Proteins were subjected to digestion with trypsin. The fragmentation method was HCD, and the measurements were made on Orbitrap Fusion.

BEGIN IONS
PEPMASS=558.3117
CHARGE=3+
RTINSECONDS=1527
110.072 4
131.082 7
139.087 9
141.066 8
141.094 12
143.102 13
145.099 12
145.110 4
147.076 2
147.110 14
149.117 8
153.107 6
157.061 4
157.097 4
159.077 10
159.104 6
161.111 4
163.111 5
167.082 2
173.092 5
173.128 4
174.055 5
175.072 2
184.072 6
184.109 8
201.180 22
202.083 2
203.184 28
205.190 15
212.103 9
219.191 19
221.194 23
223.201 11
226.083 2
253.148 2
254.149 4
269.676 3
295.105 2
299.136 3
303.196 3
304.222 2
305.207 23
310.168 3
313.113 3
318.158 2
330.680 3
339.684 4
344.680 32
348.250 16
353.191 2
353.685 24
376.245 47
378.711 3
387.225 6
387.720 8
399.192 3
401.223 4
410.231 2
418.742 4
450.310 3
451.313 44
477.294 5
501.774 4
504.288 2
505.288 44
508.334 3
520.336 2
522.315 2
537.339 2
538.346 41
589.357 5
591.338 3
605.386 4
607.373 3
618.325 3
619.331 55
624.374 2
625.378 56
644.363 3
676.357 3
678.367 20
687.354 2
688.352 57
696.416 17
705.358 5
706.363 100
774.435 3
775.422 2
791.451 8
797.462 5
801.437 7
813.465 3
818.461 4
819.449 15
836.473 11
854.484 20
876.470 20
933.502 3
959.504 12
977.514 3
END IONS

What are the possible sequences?
(itraq8)-AENSIGTASSK(itraq8)
Confidence: confident, 99%
Could also be: nothing close

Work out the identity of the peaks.
internal GT-28 (131.082) | internal GT-18 (141.066) | internal SS-28 (147.076) | internal SS-18 (157.061) | internal GT (159.077) | internal TA (173.092) | internal SS (175.072) | internal NS-18 (184.072) | internal NS (202.083) | y2^2 (269.676) | a1 (348.250) | b1 (376.245) | y6-18^2 (418.742) | y1 (451.313) | a2 (477.294) | b2 (505.288) | y2-18 (520.336) | y2 (538.346) | a3 (591.338) | y3-18 (607.373) | b3 (619.331) | y3 (625.378) | a4 (678.367) | b4-18 (688.352) | y4 (696.416) | b4 (706.363) | a5 (791.451) | y5 (797.462) | b5-18 (801.437) | b5 (819.449) | y6-18 (836.473) | y6 (854.484) | b6 (876.470) | b7-18 (959.504) | b7 (977.514)

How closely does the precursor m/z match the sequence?
A theoretical m/z of 558.3157 puts the error at -7.2 ppm.